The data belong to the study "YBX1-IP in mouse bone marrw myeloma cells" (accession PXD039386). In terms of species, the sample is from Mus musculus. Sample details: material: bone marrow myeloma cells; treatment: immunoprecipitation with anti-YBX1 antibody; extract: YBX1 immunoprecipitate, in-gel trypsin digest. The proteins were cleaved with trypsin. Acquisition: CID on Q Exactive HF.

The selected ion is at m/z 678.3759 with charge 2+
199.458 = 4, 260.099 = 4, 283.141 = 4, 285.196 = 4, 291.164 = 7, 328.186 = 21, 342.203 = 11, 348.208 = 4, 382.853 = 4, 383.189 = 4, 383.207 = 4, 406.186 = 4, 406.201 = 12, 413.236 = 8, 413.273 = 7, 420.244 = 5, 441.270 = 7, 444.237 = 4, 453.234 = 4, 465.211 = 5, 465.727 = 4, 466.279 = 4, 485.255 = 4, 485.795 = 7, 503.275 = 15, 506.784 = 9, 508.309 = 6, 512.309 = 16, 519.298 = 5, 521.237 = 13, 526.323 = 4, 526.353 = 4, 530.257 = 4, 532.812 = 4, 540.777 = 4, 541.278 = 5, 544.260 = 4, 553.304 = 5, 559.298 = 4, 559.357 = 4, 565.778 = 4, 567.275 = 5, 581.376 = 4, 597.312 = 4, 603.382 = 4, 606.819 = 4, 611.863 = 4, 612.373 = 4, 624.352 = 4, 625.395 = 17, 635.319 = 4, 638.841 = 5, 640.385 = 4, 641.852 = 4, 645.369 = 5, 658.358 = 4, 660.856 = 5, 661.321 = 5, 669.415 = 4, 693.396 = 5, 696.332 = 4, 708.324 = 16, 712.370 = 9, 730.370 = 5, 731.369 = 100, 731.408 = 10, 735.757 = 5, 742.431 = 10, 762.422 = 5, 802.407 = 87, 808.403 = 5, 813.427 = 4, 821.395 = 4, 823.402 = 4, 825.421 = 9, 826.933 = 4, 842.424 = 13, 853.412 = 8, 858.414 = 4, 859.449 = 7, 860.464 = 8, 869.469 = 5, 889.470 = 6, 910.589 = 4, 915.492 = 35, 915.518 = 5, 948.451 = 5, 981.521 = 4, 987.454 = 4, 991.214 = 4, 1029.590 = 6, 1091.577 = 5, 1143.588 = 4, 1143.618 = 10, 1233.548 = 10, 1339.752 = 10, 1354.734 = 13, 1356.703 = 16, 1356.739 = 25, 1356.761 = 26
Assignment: VLDLLAPLDGSSR 99%
Mass error: -6.2 ppm
Matched intensity: 36%
Cleavage: one end was not made by the enzyme
Marked peaks: 731.369 y7, 802.407 y8, 915.492 y9, 328.186 b3, 625.395 b6, 521.237 y5, 406.201 y4, 342.203 int(LDL), 441.270 b4, 413.273 a4, 1143.588 y11